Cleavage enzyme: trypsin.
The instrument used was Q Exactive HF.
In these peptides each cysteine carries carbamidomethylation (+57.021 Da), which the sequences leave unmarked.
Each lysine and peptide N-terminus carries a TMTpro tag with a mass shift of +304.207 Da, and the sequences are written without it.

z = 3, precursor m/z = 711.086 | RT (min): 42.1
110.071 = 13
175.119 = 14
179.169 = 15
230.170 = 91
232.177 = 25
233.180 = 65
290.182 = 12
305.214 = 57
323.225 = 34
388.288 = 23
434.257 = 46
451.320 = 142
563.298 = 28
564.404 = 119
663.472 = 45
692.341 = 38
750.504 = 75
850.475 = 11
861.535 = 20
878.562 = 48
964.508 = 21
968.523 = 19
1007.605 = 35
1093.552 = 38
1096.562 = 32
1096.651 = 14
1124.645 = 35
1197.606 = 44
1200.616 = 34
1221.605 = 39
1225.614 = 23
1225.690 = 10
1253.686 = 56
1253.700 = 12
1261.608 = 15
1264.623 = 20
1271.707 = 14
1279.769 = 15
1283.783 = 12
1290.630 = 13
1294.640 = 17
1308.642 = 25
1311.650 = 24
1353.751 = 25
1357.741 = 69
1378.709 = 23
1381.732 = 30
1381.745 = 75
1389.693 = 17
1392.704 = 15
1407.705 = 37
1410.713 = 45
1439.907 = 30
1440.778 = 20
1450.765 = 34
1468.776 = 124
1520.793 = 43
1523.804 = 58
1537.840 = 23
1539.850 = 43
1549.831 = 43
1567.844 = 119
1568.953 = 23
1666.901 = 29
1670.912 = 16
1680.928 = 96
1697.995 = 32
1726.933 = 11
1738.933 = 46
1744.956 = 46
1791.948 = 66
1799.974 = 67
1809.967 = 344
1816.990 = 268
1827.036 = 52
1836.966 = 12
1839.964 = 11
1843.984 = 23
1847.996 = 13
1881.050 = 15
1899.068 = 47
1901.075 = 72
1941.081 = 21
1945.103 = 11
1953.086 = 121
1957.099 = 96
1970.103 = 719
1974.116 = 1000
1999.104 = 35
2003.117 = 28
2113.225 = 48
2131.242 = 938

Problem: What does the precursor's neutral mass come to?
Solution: The neutral mass is 2130.236 Da, from (m/z − 1.00728) × 3.

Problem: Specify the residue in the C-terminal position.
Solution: Residue: lysine (K).

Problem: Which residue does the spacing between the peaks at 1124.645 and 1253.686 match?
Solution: Observed 129.041, residue mass 129.043, matched to glutamate (E).

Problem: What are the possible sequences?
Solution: EEEKEQSVLK
Probability: 99%
Other contenders: n/a

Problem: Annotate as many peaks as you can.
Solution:
- tag ion, 305.214
- b1, 434.257
- y1, 451.320
- b2, 563.298
- y2, 564.404
- y3, 663.472
- b3, 692.341
- y4, 750.504
- y5-NH3, 861.535
- y5, 878.562
- y6, 1007.605
- a4, 1096.651
- b4, 1124.645
- a5, 1225.690
- b5, 1253.686
- a6, 1353.751
- b6, 1381.745
- y7, 1439.907
- a7, 1440.778
- b7-H2O, 1450.765
- b7, 1468.776
- a8, 1539.850
- b8-H2O, 1549.831
- b8, 1567.844
- y8, 1568.953
- b9, 1680.928
- y9, 1697.995
- p, 2131.242

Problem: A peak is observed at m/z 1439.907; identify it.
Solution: The signal at m/z 1439.907 corresponds to y7, namely the last 7 residues (KEQSVLK), charge 1+.

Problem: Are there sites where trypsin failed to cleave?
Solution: Yes: after K4 (1 in all).